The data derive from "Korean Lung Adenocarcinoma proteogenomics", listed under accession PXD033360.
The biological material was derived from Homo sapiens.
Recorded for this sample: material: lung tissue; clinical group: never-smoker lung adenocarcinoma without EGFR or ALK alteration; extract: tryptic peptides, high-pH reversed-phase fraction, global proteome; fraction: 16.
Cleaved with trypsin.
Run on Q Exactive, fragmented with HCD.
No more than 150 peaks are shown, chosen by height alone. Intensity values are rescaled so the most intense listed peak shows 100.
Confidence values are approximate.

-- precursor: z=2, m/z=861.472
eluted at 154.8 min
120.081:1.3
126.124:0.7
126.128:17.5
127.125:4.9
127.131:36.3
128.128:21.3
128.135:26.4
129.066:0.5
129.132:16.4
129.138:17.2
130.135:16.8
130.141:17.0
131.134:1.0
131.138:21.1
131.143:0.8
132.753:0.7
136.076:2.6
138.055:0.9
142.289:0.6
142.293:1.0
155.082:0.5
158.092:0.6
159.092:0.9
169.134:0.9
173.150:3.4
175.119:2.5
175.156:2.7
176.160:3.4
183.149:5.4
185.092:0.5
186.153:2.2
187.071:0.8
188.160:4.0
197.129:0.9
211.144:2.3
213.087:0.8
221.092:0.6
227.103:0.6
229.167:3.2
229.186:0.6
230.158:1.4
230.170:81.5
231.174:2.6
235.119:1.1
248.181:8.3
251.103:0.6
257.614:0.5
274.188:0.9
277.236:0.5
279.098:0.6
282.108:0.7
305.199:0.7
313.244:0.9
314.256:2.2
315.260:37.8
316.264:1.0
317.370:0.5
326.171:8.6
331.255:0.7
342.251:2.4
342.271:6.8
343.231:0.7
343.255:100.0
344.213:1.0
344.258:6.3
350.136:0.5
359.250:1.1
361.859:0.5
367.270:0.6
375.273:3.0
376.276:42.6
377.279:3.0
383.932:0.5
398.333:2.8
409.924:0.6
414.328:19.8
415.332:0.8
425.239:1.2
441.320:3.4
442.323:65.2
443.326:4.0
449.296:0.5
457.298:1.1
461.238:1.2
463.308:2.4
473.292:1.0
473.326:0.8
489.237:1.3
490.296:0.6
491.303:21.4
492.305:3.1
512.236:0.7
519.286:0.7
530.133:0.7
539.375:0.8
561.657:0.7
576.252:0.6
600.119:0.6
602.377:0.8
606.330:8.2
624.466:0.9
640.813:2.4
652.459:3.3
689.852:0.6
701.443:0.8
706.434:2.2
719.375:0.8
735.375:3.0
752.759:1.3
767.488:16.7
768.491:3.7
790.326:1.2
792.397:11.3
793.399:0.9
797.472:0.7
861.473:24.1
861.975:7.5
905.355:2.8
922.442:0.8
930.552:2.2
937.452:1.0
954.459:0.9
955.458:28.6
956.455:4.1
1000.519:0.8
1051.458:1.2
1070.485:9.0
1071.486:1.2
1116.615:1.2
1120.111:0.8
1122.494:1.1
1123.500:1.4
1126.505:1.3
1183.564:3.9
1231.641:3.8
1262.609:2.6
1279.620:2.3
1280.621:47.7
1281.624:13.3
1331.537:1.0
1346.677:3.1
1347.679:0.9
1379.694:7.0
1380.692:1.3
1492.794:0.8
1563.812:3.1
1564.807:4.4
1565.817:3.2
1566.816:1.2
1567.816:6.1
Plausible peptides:
* (+229.16)-LVPLDYGEDDK(+229.16) [0.99]
Elemental formula: C72[13C]8H126N14[15N]2O25; Bond coverage: 10 of 10; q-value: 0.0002; Protein match: RNA-binding protein 25 (RBM25, P49756); Position in protein: 712-722; Stretches of unproven order: none
What each peak is:
343.255,b1
230.170,cleaved tag
442.323,b2
1280.621,y9
376.276,y1
315.260,a1
127.131,tag reporter
955.458,y6
128.135,tag reporter
861.473,precursor(2+)
491.303,y2
128.128,tag reporter
131.138,tag reporter
414.328,a2
126.128,tag reporter
129.138,tag reporter
130.141,tag reporter
130.135,tag reporter
767.488,b5
129.132,tag reporter
1281.624,y9+i
792.397,y5
1070.485,y7
326.171,PLD internal
606.330,y3
861.975,precursor(2+)+i
1379.694,y10
344.258,b1+i
183.149,PL-CO internal
127.125,tag reporter
956.455,y6+i
443.326,b2+i
1183.564,y8
1231.641,b9
768.491,b5+i
652.459,b4
1346.677,b10
492.305,y2+i
735.375,y4
377.279,y1+i
1262.609,y9-H2O
136.076,Y immonium
231.174,cleaved tag+i
640.813,y9(2+)
211.144,PL internal
930.552,b6
1380.692,y10+i
489.237,PLDY internal
1116.615,b8
1071.486,y7+i
425.239,VPLD internal
359.250,y1-NH3
937.452,y6-H2O
131.134,tag reporter
473.292,y2-H2O
316.264,a1+i
169.134,VP-CO internal
624.466,a4
793.399,y5+i
197.129,VP internal
1347.679,b10+i
187.071,GE internal
415.332,a2+i
131.143,tag reporter
539.375,b3
126.124,tag reporter
221.092,YG internal
251.103,DY-CO internal
279.098,DY internal
350.136,YGE internal